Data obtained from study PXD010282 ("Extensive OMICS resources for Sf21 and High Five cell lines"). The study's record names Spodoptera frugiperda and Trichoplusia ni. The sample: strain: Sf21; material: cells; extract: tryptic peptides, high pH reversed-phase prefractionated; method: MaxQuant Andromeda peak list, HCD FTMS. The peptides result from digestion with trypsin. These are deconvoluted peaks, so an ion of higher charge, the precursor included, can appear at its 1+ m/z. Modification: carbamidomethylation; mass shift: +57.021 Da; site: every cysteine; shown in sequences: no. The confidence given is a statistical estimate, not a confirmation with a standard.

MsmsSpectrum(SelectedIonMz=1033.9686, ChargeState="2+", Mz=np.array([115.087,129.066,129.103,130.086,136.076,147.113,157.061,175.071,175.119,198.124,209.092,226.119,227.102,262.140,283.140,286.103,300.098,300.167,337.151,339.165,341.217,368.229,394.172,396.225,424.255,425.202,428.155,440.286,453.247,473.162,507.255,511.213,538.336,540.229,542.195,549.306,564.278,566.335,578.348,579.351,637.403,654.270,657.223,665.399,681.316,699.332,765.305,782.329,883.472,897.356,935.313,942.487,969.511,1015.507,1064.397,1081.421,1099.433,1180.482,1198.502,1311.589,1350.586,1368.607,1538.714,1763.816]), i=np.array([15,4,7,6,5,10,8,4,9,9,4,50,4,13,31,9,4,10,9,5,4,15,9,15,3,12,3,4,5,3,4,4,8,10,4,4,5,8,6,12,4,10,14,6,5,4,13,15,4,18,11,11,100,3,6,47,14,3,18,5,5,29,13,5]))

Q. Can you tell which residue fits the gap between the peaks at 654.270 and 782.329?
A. The residue matching the gap of 128.059 is glutamine (Q), residue mass 128.059.

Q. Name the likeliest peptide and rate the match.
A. SSEPQGLGLVW(ox)DQNDYDK
Certainty: 0.90

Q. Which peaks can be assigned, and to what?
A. y1-H2O at 129.103, y1-NH3 at 130.086, imm Y at 136.076, y1 at 147.113, b2-H2O at 157.061, b2 at 175.071, y2 at 262.140, internal-PQG at 283.140, b3-H2O at 286.103, internal-GLGL at 341.217, internal-PQGL at 396.225, y3 at 425.202, internal-PQGLG at 453.247, internal-DQND at 473.162, b5-H2O at 511.213, y4 at 540.229, y5 at 654.270, b7-H2O at 681.316, b7 at 699.332, y6-NH3 at 765.305, y6 at 782.329, y7 at 897.356, y8-H2O at 1081.421, y8 at 1099.433, y9-H2O at 1180.482, y9 at 1198.502, y10 at 1311.589, y11-H2O at 1350.586, y11 at 1368.607, y13 at 1538.714, y15 at 1763.816

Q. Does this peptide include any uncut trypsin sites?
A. Zero missed sites.